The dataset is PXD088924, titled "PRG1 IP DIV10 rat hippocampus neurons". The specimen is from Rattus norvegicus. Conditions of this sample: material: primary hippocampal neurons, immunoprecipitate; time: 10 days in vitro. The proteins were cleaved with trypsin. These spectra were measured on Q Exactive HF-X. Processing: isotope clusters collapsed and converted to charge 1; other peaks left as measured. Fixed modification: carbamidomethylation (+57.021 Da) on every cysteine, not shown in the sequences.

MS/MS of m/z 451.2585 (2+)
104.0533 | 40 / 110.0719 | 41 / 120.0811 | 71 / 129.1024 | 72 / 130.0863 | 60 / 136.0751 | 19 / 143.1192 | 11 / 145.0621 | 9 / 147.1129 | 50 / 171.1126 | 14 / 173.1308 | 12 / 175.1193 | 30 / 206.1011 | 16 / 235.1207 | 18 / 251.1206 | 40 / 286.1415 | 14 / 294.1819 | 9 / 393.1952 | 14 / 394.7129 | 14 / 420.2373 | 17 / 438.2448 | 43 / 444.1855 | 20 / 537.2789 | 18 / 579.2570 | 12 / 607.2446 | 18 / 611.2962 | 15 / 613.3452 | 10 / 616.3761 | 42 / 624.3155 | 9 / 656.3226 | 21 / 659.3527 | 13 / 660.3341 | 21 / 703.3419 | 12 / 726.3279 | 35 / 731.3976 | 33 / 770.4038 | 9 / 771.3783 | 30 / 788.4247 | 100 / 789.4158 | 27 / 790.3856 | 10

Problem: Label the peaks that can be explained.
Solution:
147.1129	y1
616.3761	y5
731.3976	y6
788.4247	y7
394.7129	y7^2
171.1126	b2
286.1415	b3
129.1024	y1-18
130.0863	y1-17
770.4038	y7-18
143.1192	a2

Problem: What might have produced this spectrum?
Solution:
* IGDALREK: strong, 95%

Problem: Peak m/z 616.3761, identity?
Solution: The ion observed at m/z 616.3761 is y5. It represents the last 5 residues (ALREK), charge 1+.